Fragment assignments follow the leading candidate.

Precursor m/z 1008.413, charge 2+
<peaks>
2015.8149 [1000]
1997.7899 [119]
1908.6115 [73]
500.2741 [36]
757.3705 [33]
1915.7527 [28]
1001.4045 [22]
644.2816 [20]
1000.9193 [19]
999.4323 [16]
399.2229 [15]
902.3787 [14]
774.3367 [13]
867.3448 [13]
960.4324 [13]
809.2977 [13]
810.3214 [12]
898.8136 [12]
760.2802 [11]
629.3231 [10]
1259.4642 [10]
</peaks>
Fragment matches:
2015.81	p
500.27	b5
757.37	b7
399.22	b4
902.38	y7
809.30	y12(2+)
629.32	b6
1259.46	y9
Rank 1: VADLTEQY(ph)NEQY(ph)GAVR
P(correct): 90%
Mods: phosphorylation on Y8 and phosphorylation on Y12 | Elemental formula: C80H124N22O35P2 | Calculated monoisotopic mass: 2014.8075 Da | Matched intensity: 75% | Cleavages seen: 5 of 15 | Protein's organism: Homo sapiens | Stretches of unproven order: V1-L4, Y8-N9, E10-R16

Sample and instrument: Sample species: Homo sapiens. Conditions of this sample: strain: HEK293T; material: cell lysate; extract: TiO2 phosphopeptide enrichment. The proteins had been digested by trypsin.